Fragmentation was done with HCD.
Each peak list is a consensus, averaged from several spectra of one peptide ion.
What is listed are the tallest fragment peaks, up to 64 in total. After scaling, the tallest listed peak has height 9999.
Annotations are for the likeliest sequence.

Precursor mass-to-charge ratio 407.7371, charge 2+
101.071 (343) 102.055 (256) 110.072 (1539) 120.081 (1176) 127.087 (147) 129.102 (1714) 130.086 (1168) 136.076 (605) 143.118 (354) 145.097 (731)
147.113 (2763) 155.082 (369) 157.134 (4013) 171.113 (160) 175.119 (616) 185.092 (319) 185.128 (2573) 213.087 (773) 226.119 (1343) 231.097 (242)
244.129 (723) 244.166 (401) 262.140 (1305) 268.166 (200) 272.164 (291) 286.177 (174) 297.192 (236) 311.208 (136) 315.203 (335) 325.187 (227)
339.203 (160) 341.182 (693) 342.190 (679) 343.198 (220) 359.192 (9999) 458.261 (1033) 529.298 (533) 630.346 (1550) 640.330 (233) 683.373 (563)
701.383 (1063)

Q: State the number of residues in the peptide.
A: It has 8 residues.

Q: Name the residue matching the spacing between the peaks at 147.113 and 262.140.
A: The separation is 115.027, consistent with aspartate (D) at residue mass 115.027.

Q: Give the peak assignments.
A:
147.113 y1 +K
262.140 y2 +D
359.192 y3 +P
458.261 y4 +V
529.298 y5 +A
630.346 y6 +T
701.383 y7 +A
185.128 b2 +IA
286.177 b3 +T
129.102 y1-H2O
130.086 y1-NH3
244.129 y2-H2O
341.182 y3-H2O
683.373 y7-H2O
342.190 y7-H2O 2+
268.166 b3-H2O
339.203 b4-H2O
157.134 a2
143.118 internal AV-CO
171.113 internal AV
185.092 internal PD-CO
213.087 internal PD
272.164 internal TAV
343.198 internal ATAV

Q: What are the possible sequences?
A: IATAVPDK (almost certain, 99%)

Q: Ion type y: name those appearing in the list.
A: y1, y2, y3, y4, y5, y6 and y7.

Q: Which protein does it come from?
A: Thiosulfate sulfurtransferase PspE (pspE, P23857), residues 52 to 59.

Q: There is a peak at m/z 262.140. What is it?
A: m/z 262.140 is assigned as y2, that is, the last 2 residues (DK), charge 1+.